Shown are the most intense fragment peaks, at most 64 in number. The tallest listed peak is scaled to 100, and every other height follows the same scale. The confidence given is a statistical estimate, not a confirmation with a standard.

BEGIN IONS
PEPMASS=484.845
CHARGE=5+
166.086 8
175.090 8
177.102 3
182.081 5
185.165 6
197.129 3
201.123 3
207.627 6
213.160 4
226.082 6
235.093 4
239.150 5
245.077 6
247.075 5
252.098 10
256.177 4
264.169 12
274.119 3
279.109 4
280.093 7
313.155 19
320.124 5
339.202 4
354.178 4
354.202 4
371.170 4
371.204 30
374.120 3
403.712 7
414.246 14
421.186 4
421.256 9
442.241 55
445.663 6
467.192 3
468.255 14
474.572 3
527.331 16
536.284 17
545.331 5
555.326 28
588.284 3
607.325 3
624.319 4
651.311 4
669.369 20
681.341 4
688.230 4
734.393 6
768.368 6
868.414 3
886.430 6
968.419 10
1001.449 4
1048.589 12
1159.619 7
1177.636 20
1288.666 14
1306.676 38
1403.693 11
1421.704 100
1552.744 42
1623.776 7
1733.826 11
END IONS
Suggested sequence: VRDALNQAMDEEIKRDDRVF
Assignment confidence: 0.99
Formula: C101H166N32O35S
Calculated monoisotopic mass: 2419.1914 Da
Species: Caenorhabditis elegans
Residues whose order the peaks leave open: V1-R2, K14-R15, R18-V19
Peak identities: y1 166.09 | b3-H2O(2+) 177.10 | b2-NH3 239.15 | int(DE) 245.08 | int(MD) 247.08 | b2 256.18 | b3-NH3 354.18 | b3 371.20 | int(DEE) 374.12 | a4 414.25 | y3 421.26 | b4 442.24 | y7(2+) 468.26 | y11(3+) 474.57 | a5 527.33 | y4 536.28 | b5 555.33 | y5 651.31 | b6 669.37 | y12-NH3(2+) 768.37 | y8 1048.59 | y9-H2O 1159.62 | y9 1177.64 | y10-H2O 1288.67 | y10 1306.68 | y11-H2O 1403.69 | y11 1421.70 | y12 1552.74 | y13 1623.78 | y14-H2O 1733.83

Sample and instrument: The sample was prepared from Caenorhabditis elegans. Conditions of this sample: strain: syp-4::ha(ie29); gfp::cosa-1(meIs8); genotype: HA-tagged SYP-4, GFP-tagged COSA-1; material: meiotic nuclei from germline; time: young adult (48 hours after L1); medium: peptone-enriched nematode growth medium with E. coli OP50; treatment: bait: anti-HA antibody (SYP-4::HA); extract: anti-HA immunoprecipitation, in-gel digestion. The enzyme used for digestion was chymotrypsin.